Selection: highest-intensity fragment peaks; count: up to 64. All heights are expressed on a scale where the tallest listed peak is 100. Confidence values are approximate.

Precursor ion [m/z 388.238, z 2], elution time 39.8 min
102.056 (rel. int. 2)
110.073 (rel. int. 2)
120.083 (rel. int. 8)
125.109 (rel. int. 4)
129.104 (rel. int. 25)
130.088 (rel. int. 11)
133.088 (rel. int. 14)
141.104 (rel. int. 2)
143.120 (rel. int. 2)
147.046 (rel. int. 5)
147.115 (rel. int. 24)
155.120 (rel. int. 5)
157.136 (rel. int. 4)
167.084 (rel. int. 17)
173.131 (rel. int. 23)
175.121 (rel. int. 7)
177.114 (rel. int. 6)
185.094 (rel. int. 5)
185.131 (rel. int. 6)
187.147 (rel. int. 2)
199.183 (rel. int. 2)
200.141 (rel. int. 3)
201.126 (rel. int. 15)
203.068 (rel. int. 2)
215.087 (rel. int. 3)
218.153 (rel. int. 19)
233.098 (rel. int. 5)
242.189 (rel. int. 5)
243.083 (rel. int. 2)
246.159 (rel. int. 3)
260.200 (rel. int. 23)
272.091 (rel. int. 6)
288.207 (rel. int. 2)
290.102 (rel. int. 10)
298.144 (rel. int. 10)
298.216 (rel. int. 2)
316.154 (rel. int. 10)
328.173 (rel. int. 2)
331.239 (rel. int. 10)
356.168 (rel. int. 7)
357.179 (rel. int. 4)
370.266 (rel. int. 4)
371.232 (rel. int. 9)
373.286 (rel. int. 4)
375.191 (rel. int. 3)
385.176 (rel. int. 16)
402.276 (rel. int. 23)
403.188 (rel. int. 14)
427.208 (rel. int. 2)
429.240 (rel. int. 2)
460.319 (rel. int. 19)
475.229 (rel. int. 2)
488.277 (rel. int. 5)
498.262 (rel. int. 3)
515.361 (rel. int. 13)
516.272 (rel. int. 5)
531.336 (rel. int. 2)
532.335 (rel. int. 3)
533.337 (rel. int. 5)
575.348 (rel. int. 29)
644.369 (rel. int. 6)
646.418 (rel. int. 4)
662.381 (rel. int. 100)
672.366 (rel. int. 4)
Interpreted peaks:
mz,ion
147.115,y1 +K
260.200,y2 +L
373.286,y3 +L
460.319,y4 +S
575.348,y5 +D
662.381,y6 +S
201.126,b2 +LS
316.154,b3 +D
403.188,b4 +S
516.272,b5 +L
129.104,y1-H2O
130.088,y1-NH3
242.189,y2-H2O
644.369,y6-H2O
298.144,b3-H2O
385.176,b4-H2O
498.262,b5-H2O
173.131,a2
375.191,a4
488.277,a5
203.068,int. SD
272.091,int. SDS-H2O
290.102,int. SDS
429.240,int. DSLL
Top candidate: LSDSLLK
Confidence: near certain, 99%
Close rivals: none
Calculated monoisotopic mass: 774.4487 Da | Bond coverage: 6 of 6 | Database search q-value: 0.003 | Measured neutral mass: 774.461 Da | Specificity: one end was not made by the enzyme | Order not fixed by the main ion series: none

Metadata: The sample: material: bacterial cells; medium: meat simulation medium; time: exponential growth phase. Protein digestion was performed with trypsin. Instrument: Q Exactive HF-X (fragmentation by HCD).